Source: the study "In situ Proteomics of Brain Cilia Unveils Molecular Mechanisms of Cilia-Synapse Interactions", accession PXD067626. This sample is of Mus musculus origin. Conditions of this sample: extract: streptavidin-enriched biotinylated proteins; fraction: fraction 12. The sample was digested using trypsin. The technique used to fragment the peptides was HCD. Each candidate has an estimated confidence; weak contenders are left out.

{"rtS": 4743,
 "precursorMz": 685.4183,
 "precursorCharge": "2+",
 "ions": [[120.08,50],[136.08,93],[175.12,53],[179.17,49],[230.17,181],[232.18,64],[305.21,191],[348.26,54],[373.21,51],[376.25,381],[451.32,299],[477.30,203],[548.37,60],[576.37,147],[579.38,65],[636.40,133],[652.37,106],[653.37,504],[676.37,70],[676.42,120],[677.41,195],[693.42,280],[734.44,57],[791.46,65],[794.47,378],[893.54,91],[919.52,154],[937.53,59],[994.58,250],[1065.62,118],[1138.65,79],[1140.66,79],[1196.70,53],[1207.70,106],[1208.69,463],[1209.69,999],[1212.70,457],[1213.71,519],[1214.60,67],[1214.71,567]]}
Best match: [TMTpro]-ATVTGGQK[TMTpro]
Match confidence: near certain
Mass error: -0.1 ppm; Backbone bonds with an ion: 7 of 7; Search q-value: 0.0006; Neutral mass: 1368.822 Da; Residues the ladder does not order: none
Peak identities:
- intact tag, 305.21
- a_1, 348.26
- b_1, 376.25
- y_1, 451.32
- b_2, 477.30
- a_3, 548.37
- b_3, 576.37
- y_2, 579.38
- y_3, 636.40
- parent-H2O++, 676.42
- b_4, 677.41
- y_4, 693.42
- b_5, 734.44
- b_6, 791.46
- y_5, 794.47
- y_6, 893.54
- b_7, 919.52
- y_7, 994.58